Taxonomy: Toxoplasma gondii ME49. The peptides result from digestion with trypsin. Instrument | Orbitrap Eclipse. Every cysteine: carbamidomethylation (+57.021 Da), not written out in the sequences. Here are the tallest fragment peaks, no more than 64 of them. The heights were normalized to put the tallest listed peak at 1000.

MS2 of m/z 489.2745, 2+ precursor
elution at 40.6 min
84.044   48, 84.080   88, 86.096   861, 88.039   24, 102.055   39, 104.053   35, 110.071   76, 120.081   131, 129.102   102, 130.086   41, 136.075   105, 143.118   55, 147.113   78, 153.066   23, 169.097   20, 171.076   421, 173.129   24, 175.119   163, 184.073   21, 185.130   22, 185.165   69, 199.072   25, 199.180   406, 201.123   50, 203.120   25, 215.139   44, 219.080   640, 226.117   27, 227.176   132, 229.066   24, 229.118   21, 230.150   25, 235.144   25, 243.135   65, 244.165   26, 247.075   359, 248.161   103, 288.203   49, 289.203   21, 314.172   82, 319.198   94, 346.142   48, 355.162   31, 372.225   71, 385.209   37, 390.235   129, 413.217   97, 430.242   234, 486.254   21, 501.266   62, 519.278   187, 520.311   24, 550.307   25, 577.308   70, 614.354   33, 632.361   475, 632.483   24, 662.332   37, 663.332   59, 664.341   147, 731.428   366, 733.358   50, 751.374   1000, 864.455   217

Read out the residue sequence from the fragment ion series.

Since the precursor at m/z 489.2745 has charge 2+, its neutral mass is 976.534 Da.

The y ions, taken from the C-terminus, build up from water plus a proton (19.018):
y1 175.119: +156.101 = R
y? 430.242: +255.123 = residues not identified by this step
y? 577.308: +147.066 = F
y? 664.341: +87.033 = S
y? 751.374: +87.033 = S
y? 864.455: +113.081 = L/I
From the final y ion to the whole peptide (MH+): 113.09 = L/I

Result: LLSSF<gap 255.123>R, incomplete where a mass is shown. Leu and Ile weigh the same, so both are written L.

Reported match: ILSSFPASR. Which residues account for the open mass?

- PAS: calculated 255.122, observed 255.123
Its calculated mass is 976.534 Da, and the precursor gives 976.534.

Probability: 99%
Peak assignments:
* 86.096 = imm(L/I)
* 120.081 = imm(F)
* 169.097 = int. PA
* 173.129 = int. LS-CO
* 175.119 = y1
* 199.180 = a2
* 201.123 = int. LS
* 227.176 = b2
* 413.217 = y4-NH3
* 430.242 = y4
* 577.308 = y5
* 664.341 = y6
* 733.358 = y7-H2O
* 751.374 = y7
* 864.455 = y8
Probably co-isolated: DMVLEAATK [z=2] - y1 147.113, b2 247.075, y2 248.161, y3 319.198, b3 346.142, y4 390.235, y5 519.278, y6 632.361, y7 731.428